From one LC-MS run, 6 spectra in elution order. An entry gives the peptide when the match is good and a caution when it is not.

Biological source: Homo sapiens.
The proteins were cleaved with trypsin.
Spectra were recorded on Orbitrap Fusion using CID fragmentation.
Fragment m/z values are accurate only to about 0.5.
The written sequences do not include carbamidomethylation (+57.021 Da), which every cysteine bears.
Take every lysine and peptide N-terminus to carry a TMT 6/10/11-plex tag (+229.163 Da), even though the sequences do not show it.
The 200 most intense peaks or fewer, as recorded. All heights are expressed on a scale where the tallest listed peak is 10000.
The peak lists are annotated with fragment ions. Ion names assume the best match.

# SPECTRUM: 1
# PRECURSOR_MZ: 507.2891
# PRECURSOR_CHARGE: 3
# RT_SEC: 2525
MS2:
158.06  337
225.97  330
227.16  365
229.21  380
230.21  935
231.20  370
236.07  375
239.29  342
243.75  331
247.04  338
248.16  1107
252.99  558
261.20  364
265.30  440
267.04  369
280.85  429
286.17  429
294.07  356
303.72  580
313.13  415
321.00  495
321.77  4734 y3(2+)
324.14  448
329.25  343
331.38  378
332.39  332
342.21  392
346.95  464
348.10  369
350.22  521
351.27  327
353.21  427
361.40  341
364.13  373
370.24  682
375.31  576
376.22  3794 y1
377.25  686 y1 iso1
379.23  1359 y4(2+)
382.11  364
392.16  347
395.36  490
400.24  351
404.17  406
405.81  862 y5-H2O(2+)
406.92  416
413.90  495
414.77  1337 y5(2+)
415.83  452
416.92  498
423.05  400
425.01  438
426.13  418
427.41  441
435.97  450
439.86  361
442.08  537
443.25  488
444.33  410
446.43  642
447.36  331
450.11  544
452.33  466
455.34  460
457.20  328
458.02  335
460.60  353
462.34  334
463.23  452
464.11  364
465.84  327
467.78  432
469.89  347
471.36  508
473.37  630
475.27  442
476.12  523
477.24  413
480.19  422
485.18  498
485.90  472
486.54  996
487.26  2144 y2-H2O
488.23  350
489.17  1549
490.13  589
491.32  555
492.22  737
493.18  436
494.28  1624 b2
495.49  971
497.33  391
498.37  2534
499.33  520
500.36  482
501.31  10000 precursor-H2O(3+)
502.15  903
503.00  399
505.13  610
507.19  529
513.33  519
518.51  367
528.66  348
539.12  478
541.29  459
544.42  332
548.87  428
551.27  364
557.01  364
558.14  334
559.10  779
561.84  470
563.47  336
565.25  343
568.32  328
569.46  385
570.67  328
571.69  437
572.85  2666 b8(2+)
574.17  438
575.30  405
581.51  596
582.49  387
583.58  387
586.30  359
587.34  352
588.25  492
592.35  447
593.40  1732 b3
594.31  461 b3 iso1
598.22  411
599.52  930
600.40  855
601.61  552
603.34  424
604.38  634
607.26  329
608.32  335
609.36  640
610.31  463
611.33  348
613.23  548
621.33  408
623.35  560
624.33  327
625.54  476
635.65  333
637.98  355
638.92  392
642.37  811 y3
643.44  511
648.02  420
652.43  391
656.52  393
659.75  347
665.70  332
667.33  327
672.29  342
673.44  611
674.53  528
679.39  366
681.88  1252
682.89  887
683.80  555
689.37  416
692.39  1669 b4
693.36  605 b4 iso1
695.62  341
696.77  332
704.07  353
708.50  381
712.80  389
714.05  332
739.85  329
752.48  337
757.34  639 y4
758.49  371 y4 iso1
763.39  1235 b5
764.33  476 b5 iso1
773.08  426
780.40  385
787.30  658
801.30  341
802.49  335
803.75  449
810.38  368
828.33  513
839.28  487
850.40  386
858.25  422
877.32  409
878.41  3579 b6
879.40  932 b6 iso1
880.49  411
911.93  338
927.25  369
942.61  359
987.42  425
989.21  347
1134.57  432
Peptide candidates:
1. YTVVADHEK (0.99)
Intensity explained: 33%

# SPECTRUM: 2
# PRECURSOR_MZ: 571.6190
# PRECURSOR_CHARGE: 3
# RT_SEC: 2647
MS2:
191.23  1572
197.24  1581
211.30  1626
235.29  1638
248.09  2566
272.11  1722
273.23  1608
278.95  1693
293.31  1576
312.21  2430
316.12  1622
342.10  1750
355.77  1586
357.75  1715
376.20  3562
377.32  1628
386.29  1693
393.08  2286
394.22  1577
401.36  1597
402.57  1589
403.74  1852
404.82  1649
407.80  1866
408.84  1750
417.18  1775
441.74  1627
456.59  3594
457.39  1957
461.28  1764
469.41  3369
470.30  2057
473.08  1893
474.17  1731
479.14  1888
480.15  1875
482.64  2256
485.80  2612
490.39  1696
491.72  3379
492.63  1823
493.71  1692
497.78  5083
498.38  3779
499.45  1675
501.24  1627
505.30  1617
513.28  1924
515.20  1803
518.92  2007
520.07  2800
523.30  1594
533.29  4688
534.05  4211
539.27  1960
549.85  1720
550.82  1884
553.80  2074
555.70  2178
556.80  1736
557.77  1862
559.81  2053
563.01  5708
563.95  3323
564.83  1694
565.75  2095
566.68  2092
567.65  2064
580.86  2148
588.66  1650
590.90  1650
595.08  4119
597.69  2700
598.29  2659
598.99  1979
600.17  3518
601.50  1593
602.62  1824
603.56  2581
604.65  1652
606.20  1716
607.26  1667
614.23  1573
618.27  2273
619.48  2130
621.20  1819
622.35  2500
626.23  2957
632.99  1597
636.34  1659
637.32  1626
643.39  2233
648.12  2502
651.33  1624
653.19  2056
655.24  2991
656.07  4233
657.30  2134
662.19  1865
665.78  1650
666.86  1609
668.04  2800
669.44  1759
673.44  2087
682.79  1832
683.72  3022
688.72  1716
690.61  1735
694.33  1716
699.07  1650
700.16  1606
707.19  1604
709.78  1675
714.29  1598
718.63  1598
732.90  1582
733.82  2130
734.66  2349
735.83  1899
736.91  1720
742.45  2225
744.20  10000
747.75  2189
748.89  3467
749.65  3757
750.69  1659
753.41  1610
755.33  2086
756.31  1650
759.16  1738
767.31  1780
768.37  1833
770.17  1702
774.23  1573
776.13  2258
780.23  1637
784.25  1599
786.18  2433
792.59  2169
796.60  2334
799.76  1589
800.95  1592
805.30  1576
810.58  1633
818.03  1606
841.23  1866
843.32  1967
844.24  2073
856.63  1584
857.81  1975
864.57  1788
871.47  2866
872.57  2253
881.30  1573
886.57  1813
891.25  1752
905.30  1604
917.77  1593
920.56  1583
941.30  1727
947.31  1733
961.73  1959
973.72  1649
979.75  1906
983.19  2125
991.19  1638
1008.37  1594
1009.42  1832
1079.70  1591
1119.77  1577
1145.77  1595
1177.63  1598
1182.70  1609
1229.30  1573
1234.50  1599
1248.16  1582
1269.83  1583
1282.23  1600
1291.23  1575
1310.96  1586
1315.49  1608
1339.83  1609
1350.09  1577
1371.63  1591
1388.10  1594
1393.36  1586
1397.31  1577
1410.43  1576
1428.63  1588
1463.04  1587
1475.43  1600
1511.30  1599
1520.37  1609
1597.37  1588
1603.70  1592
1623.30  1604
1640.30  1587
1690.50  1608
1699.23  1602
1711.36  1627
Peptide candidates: unassigned

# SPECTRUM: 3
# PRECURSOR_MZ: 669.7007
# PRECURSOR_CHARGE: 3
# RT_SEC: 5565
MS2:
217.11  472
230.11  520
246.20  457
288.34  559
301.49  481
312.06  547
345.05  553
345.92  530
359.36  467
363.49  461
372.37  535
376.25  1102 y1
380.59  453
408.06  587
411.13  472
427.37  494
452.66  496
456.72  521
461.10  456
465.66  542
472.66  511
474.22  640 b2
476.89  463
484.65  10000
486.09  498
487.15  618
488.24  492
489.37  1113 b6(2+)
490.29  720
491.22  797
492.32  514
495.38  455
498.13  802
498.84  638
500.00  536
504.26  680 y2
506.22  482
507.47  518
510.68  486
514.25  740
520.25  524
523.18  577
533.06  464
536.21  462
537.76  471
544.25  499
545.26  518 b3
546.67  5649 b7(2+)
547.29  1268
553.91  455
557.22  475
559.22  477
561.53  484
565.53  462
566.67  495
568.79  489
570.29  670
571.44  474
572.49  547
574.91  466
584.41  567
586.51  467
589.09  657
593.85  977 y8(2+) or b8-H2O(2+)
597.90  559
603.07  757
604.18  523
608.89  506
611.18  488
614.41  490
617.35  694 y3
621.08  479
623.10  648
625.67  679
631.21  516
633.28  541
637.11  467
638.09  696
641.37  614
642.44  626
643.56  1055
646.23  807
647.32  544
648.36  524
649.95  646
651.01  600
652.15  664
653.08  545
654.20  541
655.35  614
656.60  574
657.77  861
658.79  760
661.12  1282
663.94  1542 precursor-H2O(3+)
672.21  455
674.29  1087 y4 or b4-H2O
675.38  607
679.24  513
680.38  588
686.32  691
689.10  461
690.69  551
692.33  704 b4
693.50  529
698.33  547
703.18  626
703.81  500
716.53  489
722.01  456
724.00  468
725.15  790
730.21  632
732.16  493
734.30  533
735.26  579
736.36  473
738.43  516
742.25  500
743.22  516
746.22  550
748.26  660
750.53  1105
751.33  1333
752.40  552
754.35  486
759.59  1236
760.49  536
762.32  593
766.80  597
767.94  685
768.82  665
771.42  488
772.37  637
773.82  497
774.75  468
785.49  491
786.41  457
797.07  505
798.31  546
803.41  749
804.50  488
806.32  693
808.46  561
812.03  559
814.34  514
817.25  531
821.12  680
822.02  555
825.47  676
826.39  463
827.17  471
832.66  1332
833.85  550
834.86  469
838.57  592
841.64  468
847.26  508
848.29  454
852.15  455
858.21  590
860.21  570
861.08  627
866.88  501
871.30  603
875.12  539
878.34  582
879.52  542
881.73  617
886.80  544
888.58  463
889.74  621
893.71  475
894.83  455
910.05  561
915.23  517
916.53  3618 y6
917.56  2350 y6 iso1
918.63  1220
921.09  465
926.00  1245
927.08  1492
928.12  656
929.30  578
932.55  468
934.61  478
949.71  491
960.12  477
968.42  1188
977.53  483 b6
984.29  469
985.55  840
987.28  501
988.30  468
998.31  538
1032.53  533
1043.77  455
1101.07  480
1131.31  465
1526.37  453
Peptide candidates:
1. DEAFERNLEGLQK (0.85)
Intensity explained: 15%

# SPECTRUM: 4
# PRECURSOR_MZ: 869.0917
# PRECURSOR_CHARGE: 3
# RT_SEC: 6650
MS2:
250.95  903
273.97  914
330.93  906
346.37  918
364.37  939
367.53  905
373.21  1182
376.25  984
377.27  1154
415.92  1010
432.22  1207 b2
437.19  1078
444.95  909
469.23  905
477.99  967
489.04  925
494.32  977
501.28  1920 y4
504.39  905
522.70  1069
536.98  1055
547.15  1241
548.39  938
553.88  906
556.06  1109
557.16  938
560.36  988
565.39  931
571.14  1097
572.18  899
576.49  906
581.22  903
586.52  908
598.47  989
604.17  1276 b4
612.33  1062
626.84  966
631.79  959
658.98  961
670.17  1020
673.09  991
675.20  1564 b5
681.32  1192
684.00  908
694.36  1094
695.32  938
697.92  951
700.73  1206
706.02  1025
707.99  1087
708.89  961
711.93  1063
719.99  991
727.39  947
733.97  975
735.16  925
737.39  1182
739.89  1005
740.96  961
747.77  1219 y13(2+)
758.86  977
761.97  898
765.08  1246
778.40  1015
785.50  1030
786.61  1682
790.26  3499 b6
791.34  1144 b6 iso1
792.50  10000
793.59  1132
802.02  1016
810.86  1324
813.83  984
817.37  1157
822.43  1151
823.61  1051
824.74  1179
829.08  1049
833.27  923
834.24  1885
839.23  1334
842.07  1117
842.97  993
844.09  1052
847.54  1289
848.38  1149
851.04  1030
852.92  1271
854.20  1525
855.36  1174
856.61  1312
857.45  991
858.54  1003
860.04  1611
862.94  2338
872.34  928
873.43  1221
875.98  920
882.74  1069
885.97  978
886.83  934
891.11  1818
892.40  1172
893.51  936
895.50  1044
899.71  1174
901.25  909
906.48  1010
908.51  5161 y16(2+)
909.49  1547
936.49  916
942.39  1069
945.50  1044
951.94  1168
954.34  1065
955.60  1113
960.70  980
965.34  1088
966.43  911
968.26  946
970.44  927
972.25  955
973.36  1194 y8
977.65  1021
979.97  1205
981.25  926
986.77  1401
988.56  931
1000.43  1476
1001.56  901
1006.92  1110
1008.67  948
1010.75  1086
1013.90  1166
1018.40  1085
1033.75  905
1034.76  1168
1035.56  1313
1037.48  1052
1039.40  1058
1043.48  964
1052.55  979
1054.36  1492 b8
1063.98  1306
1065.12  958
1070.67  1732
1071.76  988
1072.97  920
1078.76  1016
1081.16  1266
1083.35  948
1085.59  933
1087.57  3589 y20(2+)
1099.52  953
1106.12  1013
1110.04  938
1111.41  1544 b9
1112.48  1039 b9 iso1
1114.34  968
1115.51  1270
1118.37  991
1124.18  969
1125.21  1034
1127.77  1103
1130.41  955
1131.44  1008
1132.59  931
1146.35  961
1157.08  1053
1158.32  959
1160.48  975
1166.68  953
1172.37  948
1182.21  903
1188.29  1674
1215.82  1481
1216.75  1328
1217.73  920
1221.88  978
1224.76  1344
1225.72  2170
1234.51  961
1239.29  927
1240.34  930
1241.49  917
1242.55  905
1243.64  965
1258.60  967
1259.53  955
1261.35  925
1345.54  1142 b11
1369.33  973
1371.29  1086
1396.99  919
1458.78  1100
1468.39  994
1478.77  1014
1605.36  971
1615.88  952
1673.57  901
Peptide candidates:
1. SDTAADTYGFSLSSVEEDGIRR (0.95)
Intensity explained: 11%

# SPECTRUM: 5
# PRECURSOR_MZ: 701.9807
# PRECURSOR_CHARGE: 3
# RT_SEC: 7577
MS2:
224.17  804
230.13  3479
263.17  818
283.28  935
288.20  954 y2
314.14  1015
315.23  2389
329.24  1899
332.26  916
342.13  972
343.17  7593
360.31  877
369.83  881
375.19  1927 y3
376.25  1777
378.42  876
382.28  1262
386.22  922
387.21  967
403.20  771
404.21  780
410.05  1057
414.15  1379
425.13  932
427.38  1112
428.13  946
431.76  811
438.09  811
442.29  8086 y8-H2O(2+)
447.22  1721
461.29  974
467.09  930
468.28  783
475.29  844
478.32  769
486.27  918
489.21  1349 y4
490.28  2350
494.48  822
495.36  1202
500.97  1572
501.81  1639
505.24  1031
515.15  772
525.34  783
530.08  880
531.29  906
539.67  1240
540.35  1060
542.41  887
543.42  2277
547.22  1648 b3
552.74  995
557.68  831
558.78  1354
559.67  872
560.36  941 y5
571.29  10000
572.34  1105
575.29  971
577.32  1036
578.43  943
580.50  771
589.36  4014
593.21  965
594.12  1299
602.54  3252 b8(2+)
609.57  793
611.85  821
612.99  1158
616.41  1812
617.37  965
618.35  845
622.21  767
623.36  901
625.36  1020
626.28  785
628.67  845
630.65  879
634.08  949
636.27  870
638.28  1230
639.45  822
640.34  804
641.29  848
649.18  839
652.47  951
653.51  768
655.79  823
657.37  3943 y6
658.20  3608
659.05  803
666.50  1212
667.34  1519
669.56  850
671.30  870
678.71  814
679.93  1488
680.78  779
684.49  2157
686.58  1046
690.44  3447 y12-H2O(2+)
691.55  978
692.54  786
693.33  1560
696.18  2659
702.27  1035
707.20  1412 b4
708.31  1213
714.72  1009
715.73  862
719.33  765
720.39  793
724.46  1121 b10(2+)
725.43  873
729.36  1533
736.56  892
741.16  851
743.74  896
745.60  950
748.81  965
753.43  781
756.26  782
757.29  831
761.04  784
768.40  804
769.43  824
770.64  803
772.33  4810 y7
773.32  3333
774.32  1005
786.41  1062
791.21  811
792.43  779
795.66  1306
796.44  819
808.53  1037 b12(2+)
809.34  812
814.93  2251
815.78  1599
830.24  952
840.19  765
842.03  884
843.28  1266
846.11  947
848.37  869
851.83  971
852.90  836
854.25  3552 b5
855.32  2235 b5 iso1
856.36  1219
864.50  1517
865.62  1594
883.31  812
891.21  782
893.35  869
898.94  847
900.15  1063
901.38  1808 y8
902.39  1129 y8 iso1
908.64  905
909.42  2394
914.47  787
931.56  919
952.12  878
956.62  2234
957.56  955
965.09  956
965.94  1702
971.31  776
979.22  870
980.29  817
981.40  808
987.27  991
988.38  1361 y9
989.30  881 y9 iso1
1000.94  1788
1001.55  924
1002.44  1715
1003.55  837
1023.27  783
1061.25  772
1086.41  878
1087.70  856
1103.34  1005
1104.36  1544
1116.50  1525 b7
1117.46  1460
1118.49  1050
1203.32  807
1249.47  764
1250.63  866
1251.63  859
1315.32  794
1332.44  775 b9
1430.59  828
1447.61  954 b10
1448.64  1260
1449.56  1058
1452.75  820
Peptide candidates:
1. GEMCFFDSEDPANSLR (0.99)
Intensity explained: 18%

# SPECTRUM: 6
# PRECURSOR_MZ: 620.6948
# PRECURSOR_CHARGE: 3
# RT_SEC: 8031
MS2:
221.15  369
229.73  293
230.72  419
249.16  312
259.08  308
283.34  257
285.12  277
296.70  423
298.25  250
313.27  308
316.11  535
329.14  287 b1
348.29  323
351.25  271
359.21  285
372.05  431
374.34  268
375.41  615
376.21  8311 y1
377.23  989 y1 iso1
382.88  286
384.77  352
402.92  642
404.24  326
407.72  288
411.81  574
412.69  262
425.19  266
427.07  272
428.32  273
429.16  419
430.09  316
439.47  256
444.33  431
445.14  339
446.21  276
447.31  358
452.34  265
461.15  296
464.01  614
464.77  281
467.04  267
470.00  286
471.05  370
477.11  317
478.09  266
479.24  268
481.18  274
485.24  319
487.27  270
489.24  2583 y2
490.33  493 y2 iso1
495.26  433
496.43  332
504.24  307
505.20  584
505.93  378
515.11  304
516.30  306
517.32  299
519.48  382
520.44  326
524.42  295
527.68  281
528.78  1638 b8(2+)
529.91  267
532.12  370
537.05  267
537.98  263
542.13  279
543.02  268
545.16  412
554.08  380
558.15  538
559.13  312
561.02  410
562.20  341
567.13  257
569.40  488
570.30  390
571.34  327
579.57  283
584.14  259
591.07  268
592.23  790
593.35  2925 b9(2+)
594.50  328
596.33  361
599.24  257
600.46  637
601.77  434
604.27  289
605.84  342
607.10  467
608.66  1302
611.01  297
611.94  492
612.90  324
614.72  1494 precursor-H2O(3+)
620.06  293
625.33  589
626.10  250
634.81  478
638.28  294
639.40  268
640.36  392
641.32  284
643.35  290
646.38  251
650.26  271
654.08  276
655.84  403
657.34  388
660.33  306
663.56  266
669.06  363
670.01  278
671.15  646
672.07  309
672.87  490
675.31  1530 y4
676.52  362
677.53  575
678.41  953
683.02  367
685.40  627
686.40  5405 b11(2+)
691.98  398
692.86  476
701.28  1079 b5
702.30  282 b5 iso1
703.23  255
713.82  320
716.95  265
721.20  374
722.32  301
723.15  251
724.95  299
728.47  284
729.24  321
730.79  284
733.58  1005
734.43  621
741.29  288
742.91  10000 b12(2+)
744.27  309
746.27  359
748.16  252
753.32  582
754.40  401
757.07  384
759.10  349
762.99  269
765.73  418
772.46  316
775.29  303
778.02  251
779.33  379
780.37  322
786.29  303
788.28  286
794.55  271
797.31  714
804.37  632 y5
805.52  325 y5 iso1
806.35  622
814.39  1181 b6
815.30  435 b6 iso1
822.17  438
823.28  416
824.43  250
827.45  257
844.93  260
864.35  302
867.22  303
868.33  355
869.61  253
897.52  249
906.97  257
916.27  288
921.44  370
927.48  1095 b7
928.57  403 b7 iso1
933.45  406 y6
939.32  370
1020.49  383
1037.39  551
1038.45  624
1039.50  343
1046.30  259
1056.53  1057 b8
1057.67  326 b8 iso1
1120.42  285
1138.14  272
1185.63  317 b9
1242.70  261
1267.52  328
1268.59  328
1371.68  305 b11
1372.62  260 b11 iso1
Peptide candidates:
1. VDTGVILEEGELK (0.99)
Intensity explained: 41%